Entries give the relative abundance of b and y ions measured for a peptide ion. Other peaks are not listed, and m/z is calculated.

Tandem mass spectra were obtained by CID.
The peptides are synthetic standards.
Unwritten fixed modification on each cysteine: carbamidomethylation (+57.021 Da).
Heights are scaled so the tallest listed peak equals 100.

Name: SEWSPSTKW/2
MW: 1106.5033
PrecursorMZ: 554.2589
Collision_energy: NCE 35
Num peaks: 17
205.097 20 y1
217.082 5 b2
333.192 4 y2
403.161 5 b3
434.240 4 y3
446.222 9 y7^2+
452.214 100 b8^2+
490.193 9 b4
510.743 3 y8^2+
521.272 9 y4
587.246 1 b5
618.325 13 y5
674.278 2 b6
705.357 9 y6
775.326 4 b7
891.436 10 y7
903.421 28 b8

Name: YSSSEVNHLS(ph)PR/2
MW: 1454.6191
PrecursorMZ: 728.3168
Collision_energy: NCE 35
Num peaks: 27
251.103 2 b2
272.172 100 y2
338.135 1 b3
402.182 2 y6^2+
425.167 1 b4
439.170 26 y3
452.693 2 b8^2+
509.235 2 b9^2+
516.237 3 y8^2+
552.254 14 y4
554.209 45 b5
559.753 10 y9^2+
592.735 5 b10^2+
603.269 30 y10^2+
641.261 2 b11^2+
646.785 14 y11^2+
653.278 12 b6
689.313 23 y5
767.321 5 b7
803.356 28 y6
902.424 24 y7
904.380 21 b8
1017.464 37 b9
1031.467 2 y8
1118.499 3 y9
1184.462 6 b10
1205.531 4 y10

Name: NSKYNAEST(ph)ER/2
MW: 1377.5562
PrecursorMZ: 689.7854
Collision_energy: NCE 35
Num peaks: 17
304.162 2 y2
330.177 8 b3
493.241 13 b4
525.200 1 y8^2+
572.208 13 y4
589.248 60 y9^2+
607.283 8 b5
632.764 100 y10^2+
678.321 3 b6
701.250 1 y5
772.287 10 y6
807.363 7 b7
886.330 15 y7
894.395 6 b8
1049.394 30 y8
1177.489 2 y9
1204.452 2 b10